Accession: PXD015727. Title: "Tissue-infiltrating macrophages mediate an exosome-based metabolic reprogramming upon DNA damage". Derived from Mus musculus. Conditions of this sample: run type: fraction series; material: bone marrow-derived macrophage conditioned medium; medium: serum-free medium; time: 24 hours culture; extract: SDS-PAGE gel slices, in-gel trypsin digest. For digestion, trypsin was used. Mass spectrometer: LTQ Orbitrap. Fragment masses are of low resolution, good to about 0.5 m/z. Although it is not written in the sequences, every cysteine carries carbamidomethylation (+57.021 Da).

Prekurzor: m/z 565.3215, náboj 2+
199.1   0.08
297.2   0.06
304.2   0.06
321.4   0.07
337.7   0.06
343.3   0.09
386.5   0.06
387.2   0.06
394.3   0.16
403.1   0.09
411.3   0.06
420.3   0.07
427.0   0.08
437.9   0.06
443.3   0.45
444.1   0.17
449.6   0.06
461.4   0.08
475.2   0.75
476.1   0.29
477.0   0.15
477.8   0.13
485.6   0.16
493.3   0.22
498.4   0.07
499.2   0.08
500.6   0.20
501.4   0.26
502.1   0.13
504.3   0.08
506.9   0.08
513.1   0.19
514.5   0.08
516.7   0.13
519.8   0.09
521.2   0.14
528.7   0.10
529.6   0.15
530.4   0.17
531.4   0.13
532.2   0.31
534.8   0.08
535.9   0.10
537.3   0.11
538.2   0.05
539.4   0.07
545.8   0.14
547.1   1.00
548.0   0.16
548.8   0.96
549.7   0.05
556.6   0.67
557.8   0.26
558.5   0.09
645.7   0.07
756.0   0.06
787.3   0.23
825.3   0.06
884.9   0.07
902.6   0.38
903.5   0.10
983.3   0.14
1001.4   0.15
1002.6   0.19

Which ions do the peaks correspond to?
343.3 [b3]; 386.5 [a4]; 394.3 [y8++]; 501.4 [y10++]; 539.4 [b6-NH3]; 556.6 [precursor-H2O++]; 902.6 [y9]; 903.5 [y9 isotope]; 1001.4 [y10]

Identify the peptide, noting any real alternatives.
1. KVDAAANQGKK [0.98]

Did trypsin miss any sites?
The chain stayed uncut after K1 and K10, which makes 2.

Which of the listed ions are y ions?
y8, y9 and y10.

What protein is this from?
Ribosome-binding protein 1 (Rrbp1, Q99PL5), residues 792 to 802.

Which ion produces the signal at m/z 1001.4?
Peak m/z 1001.4 -> y10: the last 10 residues (VDAAANQGKK), charge 1+.